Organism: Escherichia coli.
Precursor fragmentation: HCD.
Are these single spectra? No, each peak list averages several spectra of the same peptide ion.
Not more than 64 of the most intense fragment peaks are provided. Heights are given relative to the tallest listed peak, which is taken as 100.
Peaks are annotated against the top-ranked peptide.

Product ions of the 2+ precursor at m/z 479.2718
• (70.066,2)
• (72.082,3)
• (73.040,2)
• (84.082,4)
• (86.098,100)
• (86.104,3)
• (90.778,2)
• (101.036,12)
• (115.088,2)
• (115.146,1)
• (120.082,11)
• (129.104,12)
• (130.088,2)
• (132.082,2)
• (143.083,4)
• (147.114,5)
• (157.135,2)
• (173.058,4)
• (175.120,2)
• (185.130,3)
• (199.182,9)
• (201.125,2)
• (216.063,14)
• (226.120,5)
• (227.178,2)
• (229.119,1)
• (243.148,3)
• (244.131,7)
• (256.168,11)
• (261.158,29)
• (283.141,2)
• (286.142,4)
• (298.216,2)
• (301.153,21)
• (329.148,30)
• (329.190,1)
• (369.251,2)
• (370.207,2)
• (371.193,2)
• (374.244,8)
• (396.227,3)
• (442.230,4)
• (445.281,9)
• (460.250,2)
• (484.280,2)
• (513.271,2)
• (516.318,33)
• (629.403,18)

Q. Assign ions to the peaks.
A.
  147.114 y1+
  261.158 y2+
  374.244 y3+
  445.281 y4+
  516.318 y5+
  629.403 y6+
  101.036 b1+
  216.063 b2+
  329.148 b3+
  442.230 b4+
  513.271 b5+
  129.104 y1-H2O+
  130.088 y1-NH3+
  243.148 y2-H2O+
  244.131 y2-NH3+
  73.040 a1+
  301.153 a3+
  115.088 int(AA-CO)
  143.083 int(AA)
  157.135 int(IA-CO)
  185.130 int(IA)
  199.182 int(LI-CO)
  201.125 int(DL-CO)
  227.178 int(LI)
  229.119 int(DL)
  256.168 int(IAA)
  298.216 int(LIA)
  369.251 int(LIAA)
  370.207 int(AAIN)
  84.082 imm(K-NH3)
  86.098 imm(L/I)

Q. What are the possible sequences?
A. [Carbamyl]-GDLIAAINK
Estimated confidence: secure

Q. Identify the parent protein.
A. Nitrite reductase (NADH) large subunit (nirB, P08201), residues 433 to 441.

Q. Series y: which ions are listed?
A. y1, y2, y3, y4, y5 and y6.

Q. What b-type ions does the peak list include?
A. b1, b2, b3, b4 and b5.

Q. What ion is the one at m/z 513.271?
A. m/z 513.271 is labelled b5+, which refers to the first 5 residues (GDLIA), charge 1+.